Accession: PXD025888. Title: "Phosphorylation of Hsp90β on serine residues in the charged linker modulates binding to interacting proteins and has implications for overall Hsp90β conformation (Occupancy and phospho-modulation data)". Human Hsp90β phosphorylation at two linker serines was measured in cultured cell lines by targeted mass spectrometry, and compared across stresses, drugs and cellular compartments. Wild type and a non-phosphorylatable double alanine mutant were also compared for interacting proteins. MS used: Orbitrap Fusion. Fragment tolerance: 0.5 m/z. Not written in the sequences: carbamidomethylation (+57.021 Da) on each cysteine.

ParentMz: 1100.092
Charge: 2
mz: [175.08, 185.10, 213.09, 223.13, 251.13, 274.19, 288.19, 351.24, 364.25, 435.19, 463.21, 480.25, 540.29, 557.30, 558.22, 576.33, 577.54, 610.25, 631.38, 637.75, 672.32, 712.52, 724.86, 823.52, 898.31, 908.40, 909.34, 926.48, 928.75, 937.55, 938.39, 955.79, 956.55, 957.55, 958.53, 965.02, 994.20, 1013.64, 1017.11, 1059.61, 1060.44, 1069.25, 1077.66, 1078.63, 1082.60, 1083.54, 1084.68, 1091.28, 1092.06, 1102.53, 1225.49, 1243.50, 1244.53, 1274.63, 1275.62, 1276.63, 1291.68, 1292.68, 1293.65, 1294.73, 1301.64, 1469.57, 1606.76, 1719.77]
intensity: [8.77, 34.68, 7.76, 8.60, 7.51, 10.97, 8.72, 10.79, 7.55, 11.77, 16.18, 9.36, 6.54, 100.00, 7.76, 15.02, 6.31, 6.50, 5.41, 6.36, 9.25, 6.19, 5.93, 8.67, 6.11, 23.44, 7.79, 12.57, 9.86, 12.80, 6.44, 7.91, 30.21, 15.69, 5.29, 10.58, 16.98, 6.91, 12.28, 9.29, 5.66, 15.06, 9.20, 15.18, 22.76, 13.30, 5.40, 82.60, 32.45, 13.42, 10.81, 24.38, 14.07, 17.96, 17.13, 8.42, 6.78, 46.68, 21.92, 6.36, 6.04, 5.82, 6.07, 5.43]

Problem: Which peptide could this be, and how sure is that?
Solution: VILHLK[+8.0142]EDQTEYLEER[+10.0083]R[+10.0083]
Confidence in the match: secure, 99%
Alternatives: none

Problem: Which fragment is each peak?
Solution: y1 or a2 185.10 | b2 213.09 | y2 351.24 | a4 435.19 | b4 463.21 | y3 480.25 | b5 576.33 | b6 712.52 | b7-H2O 823.52 | y14 2+ 937.55 | b8 956.55 | b8 13C 957.55 | y15 2+ 994.20 | precursor-H2O 2+ 1091.28 | y9-H2O 1225.49 | y9 1243.50 | y9 13C 1244.53 | y11-H2O 1469.57 | y12-NH3 1606.76

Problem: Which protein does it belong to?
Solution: Heat shock protein HSP 90-alpha (HSP90AA1, P07900), residues 186 to 202 (shared; other genes: 2).

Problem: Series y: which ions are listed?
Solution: y2, y3, y9, y14 and y15.

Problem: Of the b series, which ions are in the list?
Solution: b2, b4, b5, b6 and b8.